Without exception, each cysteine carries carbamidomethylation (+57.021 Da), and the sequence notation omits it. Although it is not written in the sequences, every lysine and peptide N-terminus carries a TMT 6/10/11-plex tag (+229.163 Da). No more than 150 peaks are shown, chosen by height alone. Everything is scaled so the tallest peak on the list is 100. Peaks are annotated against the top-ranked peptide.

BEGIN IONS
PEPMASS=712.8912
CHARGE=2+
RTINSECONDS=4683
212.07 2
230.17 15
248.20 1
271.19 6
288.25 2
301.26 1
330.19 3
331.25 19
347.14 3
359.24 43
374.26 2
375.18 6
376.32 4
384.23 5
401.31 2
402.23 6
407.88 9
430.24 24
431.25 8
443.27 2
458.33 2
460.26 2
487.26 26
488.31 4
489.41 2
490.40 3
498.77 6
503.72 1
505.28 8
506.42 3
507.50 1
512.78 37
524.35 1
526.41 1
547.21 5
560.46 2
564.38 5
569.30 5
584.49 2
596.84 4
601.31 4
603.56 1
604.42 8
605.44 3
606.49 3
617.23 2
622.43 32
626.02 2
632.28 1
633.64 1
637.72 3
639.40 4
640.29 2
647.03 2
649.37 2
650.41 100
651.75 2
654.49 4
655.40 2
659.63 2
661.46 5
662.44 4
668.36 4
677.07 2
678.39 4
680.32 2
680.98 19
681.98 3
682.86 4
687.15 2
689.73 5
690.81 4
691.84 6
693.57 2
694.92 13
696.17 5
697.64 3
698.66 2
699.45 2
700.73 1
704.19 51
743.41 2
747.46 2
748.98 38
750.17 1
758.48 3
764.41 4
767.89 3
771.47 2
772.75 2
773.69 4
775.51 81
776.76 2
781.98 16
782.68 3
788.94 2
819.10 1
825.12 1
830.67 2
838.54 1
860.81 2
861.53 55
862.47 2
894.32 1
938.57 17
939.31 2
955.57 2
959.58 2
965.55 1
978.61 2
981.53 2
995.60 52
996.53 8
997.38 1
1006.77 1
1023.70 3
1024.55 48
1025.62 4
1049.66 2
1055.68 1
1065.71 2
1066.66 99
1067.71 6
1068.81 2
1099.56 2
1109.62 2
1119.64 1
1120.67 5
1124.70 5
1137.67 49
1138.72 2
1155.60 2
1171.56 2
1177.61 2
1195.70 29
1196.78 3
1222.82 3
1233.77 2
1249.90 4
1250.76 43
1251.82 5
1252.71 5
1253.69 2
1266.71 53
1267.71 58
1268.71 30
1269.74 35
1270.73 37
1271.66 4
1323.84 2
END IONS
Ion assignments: 401.31 y3 +LIR, 564.38 y4 +Y, 678.39 y5 +N, 775.51 y6 +P, 938.57 y7 +Y, 995.60 y8 +G, 1066.66 y9 +A, 359.24 b1 +E, 430.24 b2 +A, 487.26 b3 +G, 650.41 b4 +Y, 861.53 b6 +PN, 1024.55 b7 +Y, 1137.67 b8 +L, 1250.76 b9 +I, 661.46 y5-NH3, 758.48 y6-NH3, 978.61 y8-NH3, 1120.67 b8-NH3, 331.25 a1, 402.23 a2, 622.43 a4, 1109.62 a8, 704.19 precursor-H2O++, 431.25 b2 13C, 488.31 b3 13C, 862.47 b6 13C, 996.53 y8 13C, 1025.62 b7 13C, 1067.71 y9 13C, 1138.72 b8 13C, 1251.82 b9 13C
Possible peptides:
- EAGYPNYLIR (very strong)
Elemental formula: C63[13C]4H102N15[15N]O18 | Calculated mass: 1423.7663 Da | Precursor mass error: +1.1 ppm | Matched intensity: 55% | Cleavages seen: 9 of 9 | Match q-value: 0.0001 | Organism: Homo sapiens | Order taken from the database: none

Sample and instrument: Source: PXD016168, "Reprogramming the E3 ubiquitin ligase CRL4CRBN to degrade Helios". The sample was sourced from Homo sapiens. The sample: run type: fraction series; strain: Jurkat; material: cells; health: T-cell acute lymphoblastic leukemia cell line; time: 4 hours; tmt channels: vehicle (DMSO) x3, ALV1 1 µM, ALV2 1 µM; fraction: 10. Protease used: trypsin. Instrument used: Orbitrap Fusion Lumos. Fragmentation used: CID. Fragment m/z values are accurate only to about 0.5.